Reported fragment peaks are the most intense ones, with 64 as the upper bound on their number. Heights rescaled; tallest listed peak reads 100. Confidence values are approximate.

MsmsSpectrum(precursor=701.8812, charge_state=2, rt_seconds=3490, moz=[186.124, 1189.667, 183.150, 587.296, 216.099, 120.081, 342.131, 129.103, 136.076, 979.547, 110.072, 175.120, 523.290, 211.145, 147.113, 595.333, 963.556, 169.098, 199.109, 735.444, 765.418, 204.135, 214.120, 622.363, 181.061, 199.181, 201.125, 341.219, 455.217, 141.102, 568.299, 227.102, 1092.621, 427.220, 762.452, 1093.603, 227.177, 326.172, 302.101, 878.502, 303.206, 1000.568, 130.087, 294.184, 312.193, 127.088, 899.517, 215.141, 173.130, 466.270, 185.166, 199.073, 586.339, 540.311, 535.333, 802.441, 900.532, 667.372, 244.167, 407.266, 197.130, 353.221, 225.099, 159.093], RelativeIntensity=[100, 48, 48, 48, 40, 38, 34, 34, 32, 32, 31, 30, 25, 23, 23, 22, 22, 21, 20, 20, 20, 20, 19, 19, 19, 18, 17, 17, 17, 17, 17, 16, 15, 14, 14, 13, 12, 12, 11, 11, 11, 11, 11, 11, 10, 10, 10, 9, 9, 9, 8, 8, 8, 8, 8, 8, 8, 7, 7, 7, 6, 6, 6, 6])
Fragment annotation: y1-H2O at 129.103; y1-NH3 at 130.087; imm(Y) at 136.076; y1 at 147.113; a2 at 186.124; y2 at 204.135; b2 at 214.120; y3 at 303.206; int(VPE) at 326.172; int(PED) at 342.131; int(PEDI) at 455.217; y4 at 466.270; y5 at 523.290; int(PEDIL) at 568.299; y11 2+ at 595.333; y6 at 622.363; int(PEDILV) at 667.372; y7 at 735.444; y9 at 963.556; y10 at 1092.621; y11 at 1189.667
First choice: NVPEDILVGYVGK, very high
PTMs: none
Formula: C64H103N15O20
Monoisotopic mass: 1401.7504 Da
Precursor mass error: -1.8 ppm
Share of listed intensity explained: 43%
Backbone bonds with an ion: 10 of 12
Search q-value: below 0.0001
Neutral mass: 1401.748 Da
Residues whose order the peaks leave open: N1-V2, D5-I6

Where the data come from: The sample was digested using trypsin. These are HCD spectra.